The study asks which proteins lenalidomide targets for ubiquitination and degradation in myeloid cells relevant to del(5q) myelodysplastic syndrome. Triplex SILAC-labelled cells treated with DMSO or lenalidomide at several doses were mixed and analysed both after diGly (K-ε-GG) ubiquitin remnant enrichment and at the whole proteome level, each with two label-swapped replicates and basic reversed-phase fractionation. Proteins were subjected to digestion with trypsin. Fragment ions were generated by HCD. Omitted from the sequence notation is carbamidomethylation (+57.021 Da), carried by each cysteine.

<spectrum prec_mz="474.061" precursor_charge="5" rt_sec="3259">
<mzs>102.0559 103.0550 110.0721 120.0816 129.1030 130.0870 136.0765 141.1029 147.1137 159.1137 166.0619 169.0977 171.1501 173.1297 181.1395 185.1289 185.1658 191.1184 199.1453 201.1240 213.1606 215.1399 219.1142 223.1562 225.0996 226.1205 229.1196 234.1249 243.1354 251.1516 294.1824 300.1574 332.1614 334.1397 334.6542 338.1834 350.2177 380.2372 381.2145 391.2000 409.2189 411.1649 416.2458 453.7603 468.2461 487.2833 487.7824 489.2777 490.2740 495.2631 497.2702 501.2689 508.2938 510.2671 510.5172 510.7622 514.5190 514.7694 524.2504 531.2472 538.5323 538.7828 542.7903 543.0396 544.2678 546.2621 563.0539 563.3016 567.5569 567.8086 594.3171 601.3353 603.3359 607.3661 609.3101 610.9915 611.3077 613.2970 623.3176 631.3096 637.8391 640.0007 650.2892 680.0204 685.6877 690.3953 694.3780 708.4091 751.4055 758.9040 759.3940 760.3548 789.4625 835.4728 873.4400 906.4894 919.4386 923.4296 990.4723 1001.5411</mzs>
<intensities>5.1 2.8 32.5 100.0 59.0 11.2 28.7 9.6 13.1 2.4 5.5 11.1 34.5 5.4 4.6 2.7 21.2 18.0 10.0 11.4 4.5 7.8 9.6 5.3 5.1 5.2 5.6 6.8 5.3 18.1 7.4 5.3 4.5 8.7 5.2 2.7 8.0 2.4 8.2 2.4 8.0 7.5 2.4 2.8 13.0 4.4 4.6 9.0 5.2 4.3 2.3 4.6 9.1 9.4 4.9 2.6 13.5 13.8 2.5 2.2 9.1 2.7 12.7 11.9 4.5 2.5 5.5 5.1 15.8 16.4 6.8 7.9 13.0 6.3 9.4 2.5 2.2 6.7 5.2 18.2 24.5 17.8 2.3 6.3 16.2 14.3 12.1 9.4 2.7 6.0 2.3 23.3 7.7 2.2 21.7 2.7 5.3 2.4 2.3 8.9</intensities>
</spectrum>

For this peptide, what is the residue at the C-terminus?
K (lysine).

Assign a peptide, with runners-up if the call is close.
VVLHSADKELSSVKLEYSSFK (0.99)

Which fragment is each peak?
imm E at 102.06; imm H at 110.07; imm F at 120.08; y1-H2O at 129.10; y1-NH3 at 130.09; imm Y at 136.08; y1 at 147.11; a2 at 171.15; int. LS-CO at 173.13; int. VL-CO at 185.17; b2 at 199.15; int. LS at 201.12; int. VL at 213.16; int. EL-CO at 215.14; int. LH-CO at 223.16; int. HS at 225.10; int. EL at 243.14; int. LH at 251.15; y2 at 294.18; int. LHS at 338.18; int. VLH at 350.22; y3 at 381.21; int. LHSA at 409.22; int. HSAD at 411.16; y4 at 468.25; y8^2+ at 501.27; y10^2+ at 594.32; b6 at 607.37; y16^3+ at 610.99; y5-H2O at 613.30; y5 at 631.31; y11^2+ at 637.84; y17^3+ at 640.00; y18^3+ at 685.69; y12^2+ at 694.38; y13^2+ at 758.90; y6 at 760.35; y7 at 873.44; y8 at 1001.54

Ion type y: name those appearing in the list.
y1, y2, y3, y4, y5, y6, y7, y8, y10, y11, y12, y13, y16, y17 and y18.